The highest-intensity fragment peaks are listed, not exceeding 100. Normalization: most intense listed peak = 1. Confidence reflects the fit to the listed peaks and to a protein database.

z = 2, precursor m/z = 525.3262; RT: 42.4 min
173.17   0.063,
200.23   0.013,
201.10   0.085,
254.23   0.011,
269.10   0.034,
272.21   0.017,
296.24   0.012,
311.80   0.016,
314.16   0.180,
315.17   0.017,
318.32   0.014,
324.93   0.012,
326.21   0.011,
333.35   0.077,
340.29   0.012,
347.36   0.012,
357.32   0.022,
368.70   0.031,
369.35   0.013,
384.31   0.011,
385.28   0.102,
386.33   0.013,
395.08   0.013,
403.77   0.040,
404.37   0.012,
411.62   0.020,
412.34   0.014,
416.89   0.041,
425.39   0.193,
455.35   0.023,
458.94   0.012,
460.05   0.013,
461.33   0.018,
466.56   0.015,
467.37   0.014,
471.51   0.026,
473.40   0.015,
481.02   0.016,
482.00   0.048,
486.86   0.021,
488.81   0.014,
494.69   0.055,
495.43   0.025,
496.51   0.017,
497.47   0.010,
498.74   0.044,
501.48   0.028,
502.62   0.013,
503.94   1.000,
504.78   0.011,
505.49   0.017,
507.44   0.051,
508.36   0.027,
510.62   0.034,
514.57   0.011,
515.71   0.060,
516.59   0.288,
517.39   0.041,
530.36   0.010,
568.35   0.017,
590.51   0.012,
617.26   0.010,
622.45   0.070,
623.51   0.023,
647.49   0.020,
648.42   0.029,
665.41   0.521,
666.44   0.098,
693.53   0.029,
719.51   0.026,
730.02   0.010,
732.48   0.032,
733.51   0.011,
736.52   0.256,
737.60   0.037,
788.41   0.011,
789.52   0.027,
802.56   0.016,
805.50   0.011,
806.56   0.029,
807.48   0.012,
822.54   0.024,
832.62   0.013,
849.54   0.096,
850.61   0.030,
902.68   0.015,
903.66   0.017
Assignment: SLLAPLHK[Carbamyl]K
Est. probability: 90%
Modifications: carbamylation on K8; Calculated monoisotopic mass: 1048.6393 Da; Explained intensity: 49%; Backbone bonds with an ion: 6 of 8; Measured neutral mass: 1048.638 Da
Annotated peaks: y3 +HK[Carbamyl]K (455.35) | y5 +PL (665.41) | y5²⁺ (333.35) | y6 +A (736.52) | y6²⁺ (368.70) | y7 +L (849.54) | y7²⁺ (425.39) | y8²⁺ +L (482.00) | b2 +SL (201.10) | b3 +L (314.16) | b4 +A (385.28) | b7 +PLH (732.48) | y5-NH3 (648.42) | y6-NH3 (719.51) | a2 (173.17) | prec-H2O²⁺ (516.59) | b4 M+1 (386.33) | y5 M+1 (666.44) | b7 M+1 (733.51) | y6 M+1 (737.60) | y7 M+1 (850.61)

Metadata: Species: Bacillus subtilis subsp. subtilis str. 168. Conditions of this sample: strain: 168 trp+; material: cells; extract: Lys-C digest; method: LTQ Orbitrap Elite, CID. Method used for fragmentation: CID. Low-resolution MS/MS; allow 0.5 m/z on fragment masses.